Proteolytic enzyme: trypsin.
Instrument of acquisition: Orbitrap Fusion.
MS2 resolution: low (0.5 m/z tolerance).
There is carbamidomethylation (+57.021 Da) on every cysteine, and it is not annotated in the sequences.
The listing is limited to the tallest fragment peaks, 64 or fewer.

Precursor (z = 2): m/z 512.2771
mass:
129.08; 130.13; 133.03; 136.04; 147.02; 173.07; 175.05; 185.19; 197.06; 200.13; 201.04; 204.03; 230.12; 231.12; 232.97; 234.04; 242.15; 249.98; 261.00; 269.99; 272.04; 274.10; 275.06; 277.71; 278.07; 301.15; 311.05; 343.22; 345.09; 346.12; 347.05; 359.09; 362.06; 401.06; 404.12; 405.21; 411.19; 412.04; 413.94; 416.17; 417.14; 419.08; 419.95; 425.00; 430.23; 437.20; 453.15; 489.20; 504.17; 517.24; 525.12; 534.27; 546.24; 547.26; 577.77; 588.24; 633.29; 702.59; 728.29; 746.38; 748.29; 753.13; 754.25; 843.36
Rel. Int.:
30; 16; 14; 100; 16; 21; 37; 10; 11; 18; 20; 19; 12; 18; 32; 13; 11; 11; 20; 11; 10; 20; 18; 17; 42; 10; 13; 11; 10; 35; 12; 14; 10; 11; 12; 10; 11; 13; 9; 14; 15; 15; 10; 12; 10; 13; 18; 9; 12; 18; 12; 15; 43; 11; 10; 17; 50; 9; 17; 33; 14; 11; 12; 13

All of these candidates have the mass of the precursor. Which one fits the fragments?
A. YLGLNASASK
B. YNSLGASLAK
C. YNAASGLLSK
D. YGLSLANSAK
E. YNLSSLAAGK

Option E.

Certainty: 0.99
What each peak is: 147.02: y1, 204.03: y2, 230.12: y5++, 249.98: a2, 261.00: b2-NH3, 275.06: y3, 278.07: b2, 346.12: y4, 546.24: y6, 547.26: y6 isotope, 633.29: y7, 746.38: y8, 843.36: y9-NH3